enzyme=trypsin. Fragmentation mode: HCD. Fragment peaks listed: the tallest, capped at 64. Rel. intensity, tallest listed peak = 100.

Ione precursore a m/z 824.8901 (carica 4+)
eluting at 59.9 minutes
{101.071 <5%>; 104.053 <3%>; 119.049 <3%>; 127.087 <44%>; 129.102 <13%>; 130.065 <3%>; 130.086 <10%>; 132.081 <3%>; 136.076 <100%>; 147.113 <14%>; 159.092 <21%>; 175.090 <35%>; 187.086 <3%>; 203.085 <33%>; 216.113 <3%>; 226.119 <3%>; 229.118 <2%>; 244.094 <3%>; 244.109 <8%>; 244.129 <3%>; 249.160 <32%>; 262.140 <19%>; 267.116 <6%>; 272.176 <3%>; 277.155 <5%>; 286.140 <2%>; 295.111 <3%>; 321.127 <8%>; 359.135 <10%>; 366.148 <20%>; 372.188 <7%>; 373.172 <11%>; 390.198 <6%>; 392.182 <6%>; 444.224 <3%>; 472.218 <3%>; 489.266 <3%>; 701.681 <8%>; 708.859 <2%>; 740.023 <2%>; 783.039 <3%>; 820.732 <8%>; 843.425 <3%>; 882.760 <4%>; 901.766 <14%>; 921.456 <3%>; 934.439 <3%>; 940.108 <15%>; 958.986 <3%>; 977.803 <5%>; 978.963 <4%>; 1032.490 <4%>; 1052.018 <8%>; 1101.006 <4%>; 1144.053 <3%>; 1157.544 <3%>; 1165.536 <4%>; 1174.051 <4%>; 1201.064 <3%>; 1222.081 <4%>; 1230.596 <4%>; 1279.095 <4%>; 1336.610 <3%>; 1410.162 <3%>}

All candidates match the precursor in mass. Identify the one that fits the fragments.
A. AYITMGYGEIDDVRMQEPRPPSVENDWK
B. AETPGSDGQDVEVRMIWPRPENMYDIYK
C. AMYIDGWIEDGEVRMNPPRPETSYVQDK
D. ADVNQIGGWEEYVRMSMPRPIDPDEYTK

Candidate C. Matched b and y fragment ions: 1 for A, 1 for B, 19 for C and 4 for D.

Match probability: 99%
Interpreted peaks: 101.07 -> Q immonium | 104.05 -> M immonium | 129.10 -> y1-18 | 130.09 -> y1-17 | 136.08 -> Y immonium | 147.11 -> y1 | 159.09 -> W immonium | 175.09 -> a2 | 203.09 -> b2 | 216.11 -> GW-28 internal | 229.12 -> ID internal | 244.09 -> QD internal | 244.11 -> GW internal | 244.13 -> y2-18 | 249.16 -> YI-28 internal | 262.14 -> y2 | 267.12 -> MY-28 internal | 277.16 -> YI internal | 286.14 -> IDG internal | 295.11 -> MY internal | 359.14 -> DGW internal | 366.15 -> b3 | 372.19 -> y3-18 | 373.17 -> y3-17 | 390.20 -> y3 | 392.18 -> YID internal | 472.22 -> IDGW internal | 489.27 -> y4 | 701.68 -> y18^3 | 708.86 -> y12^2 | 740.02 -> y19^3 | 783.04 -> y20^3 | 820.73 -> y21^3 | 882.76 -> y22^3 | 901.77 -> y23^3 | 940.11 -> y24^3 | 958.99 -> y16^2 | 977.80 -> y25^3 | 1052.02 -> y18^2 | 1165.54 -> y20-17^2 | 1174.05 -> y20^2 | 1222.08 -> y21-17^2 | 1230.60 -> y21^2